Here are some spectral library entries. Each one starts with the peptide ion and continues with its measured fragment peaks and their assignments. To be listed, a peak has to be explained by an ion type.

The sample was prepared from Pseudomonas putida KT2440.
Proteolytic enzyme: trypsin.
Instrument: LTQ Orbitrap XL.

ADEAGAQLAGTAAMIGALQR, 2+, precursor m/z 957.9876
1159.6278|100.0% <y12>
1088.5913|88.6% <y11>
1272.7137|45.2% <y13>
544.3212|29.6% <y5>
859.4782|22.7% <y8>
1400.7677|20.6% <y14>
788.4492|14.8% <y7>
175.1188|13.0% <y1>
1031.5665|10.3% <y10>
515.2104|9.9% <b6>
930.5231|9.8% <y9>
756.3517|9.0% <b8>
657.4050|4.2% <y6>
643.2681|3.9% <b7>
316.1167|3.9% <b3>
Assignment confidence: almost certain